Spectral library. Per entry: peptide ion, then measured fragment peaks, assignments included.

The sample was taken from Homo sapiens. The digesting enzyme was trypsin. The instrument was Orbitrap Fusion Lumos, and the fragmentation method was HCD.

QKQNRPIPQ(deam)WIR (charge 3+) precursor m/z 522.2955
Peak: 136.075, Intensity: 8
Peak: 147.112, Intensity: 11
Peak: 159.091, Intensity: 7 [immonium W]
Peak: 175.118, Intensity: 11 [y1]
Peak: 195.087, Intensity: 4
Peak: 201.123, Intensity: 4
Peak: 215.139, Intensity: 4
Peak: 239.113, Intensity: 16
Peak: 239.150, Intensity: 5 [b2-H2O]
Peak: 240.134, Intensity: 6 [b2-NH3]
Peak: 244.165, Intensity: 5
Peak: 268.165, Intensity: 4
Peak: 296.135, Intensity: 11
Peak: 322.187, Intensity: 3
Peak: 350.692, Intensity: 8 [y5 2+]
Peak: 380.222, Intensity: 7
Peak: 381.224, Intensity: 9
Peak: 402.231, Intensity: 4
Peak: 409.220, Intensity: 45
Peak: 410.743, Intensity: 12
Peak: 416.228, Intensity: 4
Peak: 424.741, Intensity: 5 [b7-NH3 2+]
Peak: 436.272, Intensity: 7
Peak: 459.710, Intensity: 4
Peak: 474.282, Intensity: 7 [y3]
Peak: 494.309, Intensity: 17
Peak: 504.293, Intensity: 18
Peak: 508.255, Intensity: 8
Peak: 510.950, Intensity: 6
Peak: 511.278, Intensity: 5
Peak: 513.728, Intensity: 31
Peak: 516.292, Intensity: 50 [precursor-H2O 3+]
Peak: 516.625, Intensity: 100 [precursor-NH3 3+]
Peak: 560.279, Intensity: 9
Peak: 590.834, Intensity: 8 [y9 2+]
Peak: 603.327, Intensity: 4 [y4]
Peak: 609.300, Intensity: 13
Peak: 618.310, Intensity: 5
Peak: 619.884, Intensity: 7
Peak: 629.310, Intensity: 6
Peak: 646.353, Intensity: 4 [y10-NH3 2+]
Peak: 652.841, Intensity: 3
Peak: 654.864, Intensity: 22 [y10 2+]
Peak: 655.365, Intensity: 24 [b5]
Peak: 658.322, Intensity: 7
Peak: 671.314, Intensity: 5
Peak: 683.337, Intensity: 12
Peak: 687.379, Intensity: 4
Peak: 689.344, Intensity: 7
Peak: 700.379, Intensity: 32 [y5]
Peak: 719.413, Intensity: 6
Peak: 726.351, Intensity: 8
Peak: 726.852, Intensity: 29
Peak: 759.437, Intensity: 17
Peak: 760.459, Intensity: 4
Peak: 769.331, Intensity: 13
Peak: 784.395, Intensity: 5
Peak: 802.430, Intensity: 4
Peak: 848.474, Intensity: 4 [b7-NH3]
Peak: 897.480, Intensity: 4
Peak: 898.483, Intensity: 5
Peak: 907.427, Intensity: 4
Peak: 910.516, Intensity: 7 [y7]
Peak: 918.441, Intensity: 5
How sure: secure